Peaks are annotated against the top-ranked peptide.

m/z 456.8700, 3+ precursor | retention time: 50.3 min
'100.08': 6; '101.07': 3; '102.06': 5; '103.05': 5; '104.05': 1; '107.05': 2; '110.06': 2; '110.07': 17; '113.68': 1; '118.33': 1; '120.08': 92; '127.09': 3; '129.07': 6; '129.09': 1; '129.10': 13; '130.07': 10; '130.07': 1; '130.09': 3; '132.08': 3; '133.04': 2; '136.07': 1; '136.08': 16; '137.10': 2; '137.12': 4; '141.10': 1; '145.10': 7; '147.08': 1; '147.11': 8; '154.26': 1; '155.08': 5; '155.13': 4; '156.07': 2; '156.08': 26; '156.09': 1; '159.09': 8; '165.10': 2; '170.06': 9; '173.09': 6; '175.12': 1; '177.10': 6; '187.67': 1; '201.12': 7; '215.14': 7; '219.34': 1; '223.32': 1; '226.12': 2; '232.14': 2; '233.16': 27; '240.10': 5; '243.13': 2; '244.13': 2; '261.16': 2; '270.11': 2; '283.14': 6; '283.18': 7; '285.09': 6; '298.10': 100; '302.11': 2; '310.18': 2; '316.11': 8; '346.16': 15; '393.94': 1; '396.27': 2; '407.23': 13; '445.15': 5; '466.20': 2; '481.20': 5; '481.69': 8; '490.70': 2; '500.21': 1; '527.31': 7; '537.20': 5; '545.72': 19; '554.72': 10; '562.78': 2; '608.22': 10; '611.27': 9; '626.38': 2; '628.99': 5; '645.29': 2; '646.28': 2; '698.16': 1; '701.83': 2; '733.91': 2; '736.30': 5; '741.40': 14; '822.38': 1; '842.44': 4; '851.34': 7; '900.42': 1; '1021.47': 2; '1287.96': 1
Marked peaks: y1+ 156.08; y2+ 316.11; y3+ 445.15; y4+ 608.22; y5+ 736.30; y6+ 851.34; y7++ 490.70; y8++ 554.72; y9++ 611.27; b2+ 261.16; y7-H2O++ 481.69; y8-H2O++ 545.72; a2+ 233.16; int. DK 244.13; immonium Q 101.07; immonium E 102.06; immonium H 110.07; immonium F 120.08; immonium C(cam) 133.04; immonium Y 136.08
Best hit: FLQQ[Deamidated]DKYEC[Carbamidomethyl]H - 70%; else FLQ[Deamidated]QDKYEC[Carbamidomethyl]H - 30%
Protein: HLA class II histocompatibility antigen, DR beta 5 chain (HLA-DRB5, Q30154)
Protein's organism: Homo sapiens
Measured neutral mass: 1367.588 Da

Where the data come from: Sample source (organism): Homo sapiens. Sample conditions: material: formalin-fixed paraffin-embedded tumor tissue; clinical group: diffuse large B-cell lymphoma; mixed: patient tumor and super-SILAC cell line standard; extract: tryptic peptides, strong anion exchange fractionation. Fragmentation mode: HCD.